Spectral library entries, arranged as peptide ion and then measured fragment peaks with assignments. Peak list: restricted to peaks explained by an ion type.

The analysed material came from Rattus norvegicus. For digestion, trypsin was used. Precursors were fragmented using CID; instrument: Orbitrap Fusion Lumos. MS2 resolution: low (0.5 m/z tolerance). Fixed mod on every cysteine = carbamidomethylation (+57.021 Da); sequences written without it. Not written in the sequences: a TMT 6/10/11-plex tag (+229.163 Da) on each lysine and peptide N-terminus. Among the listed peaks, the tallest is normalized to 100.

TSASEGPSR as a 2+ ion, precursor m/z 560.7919
m/z=175.13, I=4 <y1>
m/z=273.20, I=5 <y5(2+)>
m/z=331.18, I=4 <b1>
m/z=342.12, I=3 <y3-NH3>
m/z=416.25, I=67 <y4>
m/z=418.19, I=5 <b2>
m/z=471.28, I=4 <b3-H2O>
m/z=489.32, I=8 <b3>
m/z=551.81, I=100 <precursor-H2O(2+)>
m/z=576.28, I=10 <b4>
m/z=632.44, I=3 <y6>
m/z=677.40, I=9 <a5>
m/z=703.34, I=5 <y7>
m/z=705.34, I=64 <b5>
m/z=744.30, I=3 <b6-H2O>
m/z=762.37, I=16 <b6>
m/z=772.34, I=4 <y8-H2O>
m/z=790.37, I=13 <y8>
m/z=928.49, I=5 <b8-H2O>
m/z=946.42, I=14 <b8>
Reliability: 99%